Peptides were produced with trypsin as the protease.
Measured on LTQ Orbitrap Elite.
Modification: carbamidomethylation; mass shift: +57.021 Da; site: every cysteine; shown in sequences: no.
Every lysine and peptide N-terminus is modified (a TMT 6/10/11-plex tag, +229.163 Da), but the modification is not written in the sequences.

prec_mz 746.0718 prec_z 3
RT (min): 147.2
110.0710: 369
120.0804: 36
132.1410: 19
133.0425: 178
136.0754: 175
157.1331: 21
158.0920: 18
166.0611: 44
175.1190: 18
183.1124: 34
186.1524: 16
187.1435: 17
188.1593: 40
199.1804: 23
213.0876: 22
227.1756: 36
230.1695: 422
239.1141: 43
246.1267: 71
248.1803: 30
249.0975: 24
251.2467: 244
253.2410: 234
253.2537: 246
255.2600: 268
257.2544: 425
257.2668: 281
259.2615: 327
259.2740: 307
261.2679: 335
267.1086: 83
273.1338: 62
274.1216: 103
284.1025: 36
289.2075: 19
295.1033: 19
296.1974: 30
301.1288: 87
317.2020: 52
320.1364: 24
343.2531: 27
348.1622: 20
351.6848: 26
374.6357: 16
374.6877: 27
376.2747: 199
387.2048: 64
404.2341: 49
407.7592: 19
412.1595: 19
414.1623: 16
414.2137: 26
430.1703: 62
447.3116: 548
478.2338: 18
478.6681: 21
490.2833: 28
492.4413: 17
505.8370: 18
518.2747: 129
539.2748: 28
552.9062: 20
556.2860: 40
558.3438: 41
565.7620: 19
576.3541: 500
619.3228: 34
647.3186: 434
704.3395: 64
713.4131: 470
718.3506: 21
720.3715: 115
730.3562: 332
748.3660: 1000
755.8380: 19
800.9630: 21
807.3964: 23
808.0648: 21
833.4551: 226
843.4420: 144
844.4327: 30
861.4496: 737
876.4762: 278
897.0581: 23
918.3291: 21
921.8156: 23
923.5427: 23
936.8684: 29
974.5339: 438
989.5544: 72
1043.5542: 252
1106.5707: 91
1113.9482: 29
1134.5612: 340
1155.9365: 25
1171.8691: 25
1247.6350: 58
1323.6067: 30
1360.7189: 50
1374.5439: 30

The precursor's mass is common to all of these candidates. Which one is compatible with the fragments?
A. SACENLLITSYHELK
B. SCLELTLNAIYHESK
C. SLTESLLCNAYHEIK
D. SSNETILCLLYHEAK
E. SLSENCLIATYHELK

D

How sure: 99%
Annotation:
ion	m/z
imm(H)	110.0710
imm(C(cam))	133.0425
imm(Y)	136.0754
internal-IL-CO	199.1804
internal-IL	227.1756
intact tag	230.1695
internal-HE-CO	239.1141
internal-LC-CO	246.1267
internal-HE-H2O	249.0975
internal-HE	267.1086
internal-YH-CO	273.1338
internal-LC	274.1216
a1	289.2075
internal-YH	301.1288
b1	317.2020
y1	376.2747
internal-ILC	387.2048
b2	404.2341
internal-YHE-H2O	412.1595
internal-LYH	414.2137
internal-YHE	430.1703
y2	447.3116
a3	490.2833
b3	518.2747
y3-H2O	558.3438
y3	576.3541
a4	619.3228
b4	647.3186
y4	713.4131
a5	720.3715
b5-H2O	730.3562
b5	748.3660
a6	833.4551
b6-H2O	843.4420
b6	861.4496
y5	876.4762
b7	974.5339
y6	989.5544
a8	1106.5707
b8	1134.5612